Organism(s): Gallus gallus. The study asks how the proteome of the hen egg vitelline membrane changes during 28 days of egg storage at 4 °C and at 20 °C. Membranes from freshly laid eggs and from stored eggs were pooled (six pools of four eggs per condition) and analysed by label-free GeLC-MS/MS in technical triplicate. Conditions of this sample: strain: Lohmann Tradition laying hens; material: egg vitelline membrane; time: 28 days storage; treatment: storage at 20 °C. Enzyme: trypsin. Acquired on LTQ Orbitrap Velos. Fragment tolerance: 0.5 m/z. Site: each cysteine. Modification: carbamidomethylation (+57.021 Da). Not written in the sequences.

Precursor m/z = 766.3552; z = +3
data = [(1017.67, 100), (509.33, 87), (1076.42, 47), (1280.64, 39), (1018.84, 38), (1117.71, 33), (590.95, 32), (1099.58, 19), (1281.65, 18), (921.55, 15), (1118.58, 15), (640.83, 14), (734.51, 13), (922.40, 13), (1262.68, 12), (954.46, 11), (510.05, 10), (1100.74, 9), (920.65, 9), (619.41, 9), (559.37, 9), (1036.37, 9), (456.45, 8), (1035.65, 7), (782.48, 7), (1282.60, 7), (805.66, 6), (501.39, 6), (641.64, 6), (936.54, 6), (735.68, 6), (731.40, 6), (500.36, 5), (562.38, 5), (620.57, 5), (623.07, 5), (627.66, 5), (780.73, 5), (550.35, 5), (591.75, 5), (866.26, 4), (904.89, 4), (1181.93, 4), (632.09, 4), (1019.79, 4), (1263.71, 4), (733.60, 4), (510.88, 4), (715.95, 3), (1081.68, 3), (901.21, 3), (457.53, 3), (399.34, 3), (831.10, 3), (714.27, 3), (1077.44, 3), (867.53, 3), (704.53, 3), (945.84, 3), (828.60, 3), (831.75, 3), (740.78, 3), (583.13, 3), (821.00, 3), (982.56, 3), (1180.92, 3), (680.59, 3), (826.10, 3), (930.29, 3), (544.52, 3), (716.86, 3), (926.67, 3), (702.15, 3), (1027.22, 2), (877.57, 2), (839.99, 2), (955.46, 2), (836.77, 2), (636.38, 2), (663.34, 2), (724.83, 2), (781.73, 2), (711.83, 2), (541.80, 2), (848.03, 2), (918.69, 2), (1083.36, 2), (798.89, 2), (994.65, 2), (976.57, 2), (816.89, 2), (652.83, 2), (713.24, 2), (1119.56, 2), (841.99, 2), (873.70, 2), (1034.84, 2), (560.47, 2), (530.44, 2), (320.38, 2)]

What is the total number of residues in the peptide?
Number of residues: 20.

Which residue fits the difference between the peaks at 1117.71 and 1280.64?
For a gap of 162.93, the match is tyrosine (Y), with residue mass 163.06.

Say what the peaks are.
456.45 y4, 457.53 y4 M+1, 509.33 y9++, 530.44 b5, 559.37 b10++, 590.95 y10++, 619.41 y5, 640.83 b11++, 715.95 y12++, 734.51 y6, 735.68 y6 M+1, 867.53 b8, 920.65 y8, 921.55 b16++, 936.54 b9-H2O, 954.46 b9, 955.46 b9 M+1, 1017.67 y9, 1018.84 y9 M+1, 1076.42 b19++, 1099.58 b10-H2O, 1100.74 b10-H2O M+1, 1117.71 b10, 1118.58 b10 M+1, 1262.68 b11-H2O, 1263.71 b11-H2O M+1, 1280.64 b11, 1281.65 b11 M+1

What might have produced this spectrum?
1. IATDESYSSYYPDADYPLVK (confidence 0.99)

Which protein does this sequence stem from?
Zona pellucida glycoprotein 1 (ZP1, A0A8V0Z7G6), residues 822 to 841.

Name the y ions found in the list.
y4, y5, y6, y8, y9, y10 and y12.